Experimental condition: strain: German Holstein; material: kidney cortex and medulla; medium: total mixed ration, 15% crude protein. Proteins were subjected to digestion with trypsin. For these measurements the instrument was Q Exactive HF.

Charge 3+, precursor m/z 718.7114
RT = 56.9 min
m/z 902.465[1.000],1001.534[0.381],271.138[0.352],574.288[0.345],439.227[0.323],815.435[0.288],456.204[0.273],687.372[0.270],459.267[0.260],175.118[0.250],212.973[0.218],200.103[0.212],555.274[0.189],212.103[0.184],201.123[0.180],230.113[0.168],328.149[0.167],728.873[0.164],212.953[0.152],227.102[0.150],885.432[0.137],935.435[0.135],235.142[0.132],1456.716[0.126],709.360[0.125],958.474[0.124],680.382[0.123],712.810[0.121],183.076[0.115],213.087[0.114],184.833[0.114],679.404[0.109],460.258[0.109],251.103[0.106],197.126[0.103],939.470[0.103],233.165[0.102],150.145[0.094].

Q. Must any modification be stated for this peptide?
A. None.

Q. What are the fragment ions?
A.
- 902.465: y8
- 1001.534: y9
- 271.138: b3
- 574.288: y5
- 815.435: y7
- 456.204: internal PETQ
- 687.372: y6
- 459.267: y4
- 175.118: y1
- 200.103: b2
- 555.274: internal PETQV
- 212.103: internal TQ-H2O
- 230.113: internal TQ
- 328.149: internal PET
- 728.873: y13++
- 227.102: internal PE
- 885.432: y8-NH3
- 1456.716: y13
- 680.382: b7-H2O
- 183.076: b2-NH3
- 197.126: internal VP

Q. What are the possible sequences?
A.
* AQALQSVPETQVSQLDNGLR | 99%

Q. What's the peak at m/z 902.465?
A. m/z 902.465 is due to y8, that is, the last 8 residues (SQLDNGLR), charge 1+.

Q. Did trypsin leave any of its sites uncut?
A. Missed sites: 0.

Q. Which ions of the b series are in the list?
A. b2 and b3.